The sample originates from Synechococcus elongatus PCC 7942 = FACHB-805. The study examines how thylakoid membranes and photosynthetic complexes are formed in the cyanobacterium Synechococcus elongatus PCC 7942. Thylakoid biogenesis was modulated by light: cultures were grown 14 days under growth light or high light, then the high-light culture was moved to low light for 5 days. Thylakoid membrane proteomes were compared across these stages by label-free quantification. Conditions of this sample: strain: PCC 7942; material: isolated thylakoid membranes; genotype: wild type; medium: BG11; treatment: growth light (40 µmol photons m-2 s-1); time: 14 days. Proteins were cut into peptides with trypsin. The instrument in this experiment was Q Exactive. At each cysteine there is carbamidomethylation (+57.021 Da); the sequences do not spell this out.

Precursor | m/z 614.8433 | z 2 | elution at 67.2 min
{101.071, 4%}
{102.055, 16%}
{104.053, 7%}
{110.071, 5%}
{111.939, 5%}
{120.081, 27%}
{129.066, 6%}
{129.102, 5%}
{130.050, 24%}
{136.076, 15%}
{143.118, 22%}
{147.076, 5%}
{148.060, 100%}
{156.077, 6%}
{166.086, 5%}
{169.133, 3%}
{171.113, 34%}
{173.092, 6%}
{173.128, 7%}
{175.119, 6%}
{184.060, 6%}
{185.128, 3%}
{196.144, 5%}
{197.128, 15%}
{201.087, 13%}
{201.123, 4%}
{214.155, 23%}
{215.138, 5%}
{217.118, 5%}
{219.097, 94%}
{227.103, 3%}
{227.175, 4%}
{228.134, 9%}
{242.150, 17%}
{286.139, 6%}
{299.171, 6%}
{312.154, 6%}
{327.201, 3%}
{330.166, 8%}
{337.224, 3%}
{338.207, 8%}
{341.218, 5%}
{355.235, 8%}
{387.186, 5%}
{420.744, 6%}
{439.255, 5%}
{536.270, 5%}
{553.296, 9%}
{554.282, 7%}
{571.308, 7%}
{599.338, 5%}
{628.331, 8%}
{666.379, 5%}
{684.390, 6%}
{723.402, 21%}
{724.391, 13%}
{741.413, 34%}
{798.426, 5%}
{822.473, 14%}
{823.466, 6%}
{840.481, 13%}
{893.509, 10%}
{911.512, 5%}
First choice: QILTDLGVAVAE
P(correct): 99%
Monoisotopic mass: 1227.6711 Da
Cleavages seen: 9 of 11
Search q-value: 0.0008
Species: Synechococcus elongatus
Neutral mass: 1227.672 Da
Order taken from the database: Q1-I2, T4-D5
Marked peaks:
{101.071, 4%} "a1"
{102.055, 16%} "immonium E"
{104.053, 7%} "n/a"
{110.071, 5%} "n/a"
{111.939, 5%} "n/a"
{120.081, 27%} "n/a"
{129.066, 6%} "n/a"
{129.102, 5%} "n/a"
{130.050, 24%} "y1-H2O"
{136.076, 15%} "n/a"
{143.118, 22%} "int(LG-CO)"
{147.076, 5%} "n/a"
{148.060, 100%} "y1"
{156.077, 6%} "n/a"
{166.086, 5%} "n/a"
{169.133, 3%} "n/a"
{171.113, 34%} "int(LG)"
{173.092, 6%} "n/a"
{173.128, 7%} "n/a"
{175.119, 6%} "n/a"
{184.060, 6%} "n/a"
{185.128, 3%} "n/a"
{196.144, 5%} "n/a"
{197.128, 15%} "int(LT-H2O)"
{201.087, 13%} "y2-H2O"
{201.123, 4%} "n/a"
{214.155, 23%} "a2"
{215.138, 5%} "int(LT)"
{217.118, 5%} "n/a"
{219.097, 94%} "y2"
{227.103, 3%} "n/a"
{227.175, 4%} "int(IL)"
{228.134, 9%} "int(GVA)"
{242.150, 17%} "b2"
{286.139, 6%} "int(DLG)"
{299.171, 6%} "n/a"
{312.154, 6%} "int(LTD-H2O)"
{327.201, 3%} "int(GVAV)"
{330.166, 8%} "int(LTD)"
{337.224, 3%} "b3-H2O"
{338.207, 8%} "b3-NH3"
{341.218, 5%} "int(LGVA)"
{355.235, 8%} "b3"
{387.186, 5%} "int(TDLG)"
{420.744, 6%} "n/a"
{439.255, 5%} "b4-NH3"
{536.270, 5%} "n/a"
{553.296, 9%} "b5-H2O"
{554.282, 7%} "b5-NH3"
{571.308, 7%} "b5"
{599.338, 5%} "n/a"
{628.331, 8%} "n/a"
{666.379, 5%} "b6-H2O"
{684.390, 6%} "b6"
{723.402, 21%} "b7-H2O"
{724.391, 13%} "b7-NH3"
{741.413, 34%} "b7"
{798.426, 5%} "n/a"
{822.473, 14%} "b8-H2O"
{823.466, 6%} "n/a"
{840.481, 13%} "b8"
{893.509, 10%} "b9-H2O"
{911.512, 5%} "b9"